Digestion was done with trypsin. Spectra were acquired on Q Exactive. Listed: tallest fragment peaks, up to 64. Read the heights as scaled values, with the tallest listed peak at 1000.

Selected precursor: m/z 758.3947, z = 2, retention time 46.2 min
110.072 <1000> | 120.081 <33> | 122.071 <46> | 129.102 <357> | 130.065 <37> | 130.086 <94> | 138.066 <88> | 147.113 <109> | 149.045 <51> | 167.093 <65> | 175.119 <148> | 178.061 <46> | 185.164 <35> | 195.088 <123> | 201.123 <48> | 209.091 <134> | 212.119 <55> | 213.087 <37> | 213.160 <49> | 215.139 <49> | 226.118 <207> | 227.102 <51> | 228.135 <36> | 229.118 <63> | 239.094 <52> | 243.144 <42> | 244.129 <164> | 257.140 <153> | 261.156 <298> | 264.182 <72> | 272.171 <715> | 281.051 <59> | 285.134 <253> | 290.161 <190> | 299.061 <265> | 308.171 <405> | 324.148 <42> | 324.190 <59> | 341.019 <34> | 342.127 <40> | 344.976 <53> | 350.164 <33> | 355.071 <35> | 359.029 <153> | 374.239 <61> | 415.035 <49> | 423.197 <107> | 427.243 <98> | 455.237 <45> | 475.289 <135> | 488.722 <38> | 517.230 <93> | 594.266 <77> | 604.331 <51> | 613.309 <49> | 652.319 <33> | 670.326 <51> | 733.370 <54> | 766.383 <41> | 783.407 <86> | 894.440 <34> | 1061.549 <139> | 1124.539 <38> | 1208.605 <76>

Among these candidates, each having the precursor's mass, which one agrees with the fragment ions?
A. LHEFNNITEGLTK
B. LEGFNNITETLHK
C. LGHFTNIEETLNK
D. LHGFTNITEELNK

Candidate C, LGHFTNIEETLNK. Number of matched b and y ions: 1 for A, 1 for B, 12 for C and 10 for D.

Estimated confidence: near certain
Fragment assignments: [(110.072, "immonium H"), (308.171, "b3"), (129.102, "y1-H2O"), (261.156, "y2"), (285.134, "internal HF"), (290.161, "b3-H2O"), (244.129, "y2-NH3"), (257.140, "internal HF-CO"), (1061.549, "y9"), (475.289, "y4"), (195.088, "internal GH"), (147.113, "y1"), (427.243, "a4"), (130.086, "y1-NH3"), (783.407, "b7"), (1208.605, "y10"), (167.093, "internal GH-CO"), (374.239, "y3"), (733.370, "y6"), (604.331, "y5"), (670.326, "b6"), (215.139, "internal TL"), (455.237, "b4"), (243.144, "y2-H2O"), (766.383, "b7-NH3"), (1124.539, "b10-H2O"), (228.135, "internal NI"), (894.440, "b8-H2O"), (652.319, "b6-H2O"), (120.081, "immonium F")]